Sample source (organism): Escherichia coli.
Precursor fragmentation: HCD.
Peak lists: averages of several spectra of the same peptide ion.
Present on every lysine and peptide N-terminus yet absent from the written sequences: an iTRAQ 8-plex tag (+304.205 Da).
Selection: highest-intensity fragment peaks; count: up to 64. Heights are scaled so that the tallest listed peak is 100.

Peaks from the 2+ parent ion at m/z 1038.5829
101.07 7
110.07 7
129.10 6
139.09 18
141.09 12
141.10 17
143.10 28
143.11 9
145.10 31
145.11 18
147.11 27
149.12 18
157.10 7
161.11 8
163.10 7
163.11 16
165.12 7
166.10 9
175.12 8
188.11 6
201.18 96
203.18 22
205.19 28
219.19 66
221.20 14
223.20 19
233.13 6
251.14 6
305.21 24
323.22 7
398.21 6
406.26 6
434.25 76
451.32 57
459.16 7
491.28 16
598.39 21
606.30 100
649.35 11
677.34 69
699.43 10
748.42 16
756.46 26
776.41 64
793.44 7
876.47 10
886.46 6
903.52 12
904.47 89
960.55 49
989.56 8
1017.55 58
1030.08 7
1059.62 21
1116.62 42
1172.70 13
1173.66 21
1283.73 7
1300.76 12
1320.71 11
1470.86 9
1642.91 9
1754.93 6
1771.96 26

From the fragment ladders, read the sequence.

Precursor m/z 1038.5829 at 2+ works out to 2075.151 Da neutral mass.

Series: y; read from: C-terminus; start: water plus a proton (19.018):
y1 451.32: +432.30 = K(+304.21)
y2 598.39: +147.07 = F
y3 699.43: +101.04 = T
y4 756.46: +57.03 = G
y5 903.52: +147.06 = F
y6 960.55: +57.03 = G
y7 1059.62: +99.07 = V
y8 1172.70: +113.08 = L/I
y9 1300.76: +128.06 = Q
y11 1470.86: +170.10 = a gap (could be A + V, or G + L/I, in either order)
y13 1642.91: +172.05 = a gap (could be D + G, in either order)
Last y ion to whole peptide (MH+): 433.25 = E with the terminal +304.21

b ladder, read from the N-terminal end, beginning with a proton (1.007):
b1 434.25: +433.24 = E with the terminal +304.21
b2 491.28: +57.03 = G
b3 606.30: +115.02 = D
b4 677.34: +71.04 = A
b5 776.41: +99.07 = V
b6 904.47: +128.06 = Q
b7 1017.55: +113.08 = L/I
b8 1116.62: +99.07 = V
b10 1320.71: +204.09 = a gap (could be F + G, in either order)

We match the spectrum to EGDAVQLVGFGTFK, calculated mass 2075.151 Da. Caveat: nothing in these steps tells L from I.

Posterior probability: 99%
Identified fragments:
- imm(Q), 101.07
- internal VG-CO, 129.10
- internal VG, 157.10
- intact tag, 305.21
- a_1, 406.26
- b_1, 434.25
- y_1, 451.32
- b_2, 491.28
- y_2, 598.39
- b_3, 606.30
- a_4, 649.35
- b_4, 677.34
- y_3, 699.43
- a_5, 748.42
- y_4, 756.46
- b_5, 776.41
- a_6, 876.47
- b_6-H2O, 886.46
- y_5, 903.52
- b_6, 904.47
- y_6, 960.55
- a_7, 989.56
- b_7, 1017.55
- p-NH3^2+, 1030.08
- y_7, 1059.62
- b_8, 1116.62
- y_8, 1172.70
- y_9-NH3, 1283.73
- y_9, 1300.76
- b_10, 1320.71
- y_11, 1470.86
- y_13, 1642.91